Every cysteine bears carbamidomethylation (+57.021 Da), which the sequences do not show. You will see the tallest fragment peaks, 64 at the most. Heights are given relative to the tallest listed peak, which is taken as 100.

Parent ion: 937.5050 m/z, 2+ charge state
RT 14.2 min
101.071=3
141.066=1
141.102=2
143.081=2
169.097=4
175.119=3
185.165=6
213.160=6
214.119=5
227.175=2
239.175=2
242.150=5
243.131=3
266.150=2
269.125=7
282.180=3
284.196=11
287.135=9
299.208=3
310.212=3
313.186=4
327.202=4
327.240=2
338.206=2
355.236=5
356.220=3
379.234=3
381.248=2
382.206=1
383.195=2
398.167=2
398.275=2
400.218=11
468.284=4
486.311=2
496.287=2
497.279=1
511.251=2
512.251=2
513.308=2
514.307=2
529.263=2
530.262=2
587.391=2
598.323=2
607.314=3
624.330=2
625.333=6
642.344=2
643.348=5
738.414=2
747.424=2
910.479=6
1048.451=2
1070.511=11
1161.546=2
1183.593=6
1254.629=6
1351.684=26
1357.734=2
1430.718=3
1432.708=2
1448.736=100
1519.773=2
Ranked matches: {"LVAAAPPALCYCSVLLR": 0.99}
Modifications: only the fixed ones
Formula: C84H140N22O22S2
Monoisotopic mass: 1872.9954 Da
Precursor error: +0.0 ppm
Bond coverage: 12 of 16
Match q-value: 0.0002
What each peak is:
141.102  int AP-CO
143.081  int AA
169.097  int AP
175.119  y1
185.165  a2
213.160  b2
214.119  int AAA
227.175  int LL
242.150  int VAA
266.150  int APP
282.180  int PAL
284.196  b3
313.186  int VAAA
327.240  a4
355.236  b4
379.234  int PPAL
587.391  y5
747.424  y6
910.479  y7
1070.511  y8
1183.593  y9
1254.629  y10
1351.684  y11
1430.718  y12-H2O
1448.736  y12
1519.773  y13

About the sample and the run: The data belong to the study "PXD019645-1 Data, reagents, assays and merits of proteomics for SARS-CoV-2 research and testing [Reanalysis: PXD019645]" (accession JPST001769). Proteolytic enzyme: trypsin. Which instrument? Orbitrap Fusion Lumos.